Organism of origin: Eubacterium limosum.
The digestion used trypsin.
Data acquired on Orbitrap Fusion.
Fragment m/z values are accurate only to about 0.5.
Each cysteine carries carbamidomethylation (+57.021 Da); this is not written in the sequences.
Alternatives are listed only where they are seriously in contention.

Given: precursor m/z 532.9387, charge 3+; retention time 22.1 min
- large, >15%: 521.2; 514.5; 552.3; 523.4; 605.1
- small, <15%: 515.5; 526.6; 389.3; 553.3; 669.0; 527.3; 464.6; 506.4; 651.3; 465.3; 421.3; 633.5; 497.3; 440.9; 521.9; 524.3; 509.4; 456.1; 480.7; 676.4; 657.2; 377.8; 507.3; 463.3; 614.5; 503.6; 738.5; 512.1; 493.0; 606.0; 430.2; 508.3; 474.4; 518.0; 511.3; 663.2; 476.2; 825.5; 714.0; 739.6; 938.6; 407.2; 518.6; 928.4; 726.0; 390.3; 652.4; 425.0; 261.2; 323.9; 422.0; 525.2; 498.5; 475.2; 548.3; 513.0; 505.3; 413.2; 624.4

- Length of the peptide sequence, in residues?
  It contains 15 residues.

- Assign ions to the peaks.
  389.3: y4+
552.3: y5+
651.3: y6+
738.5: y7+
825.5: y8+
430.2: b8++
523.4: b10++
605.1: b11++
669.0: b13++
514.5: b10-H2O++
390.3: y4+ isotope
553.3: y5+ isotope
652.4: y6+ isotope

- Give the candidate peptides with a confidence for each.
  HLIYASSSSVYGANK
Est. probability: 99%

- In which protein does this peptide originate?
  NAD-dependent epimerase (B2M23_18685, A0AAC9W4L0), residues 130 to 144 (shared; other genes: 1).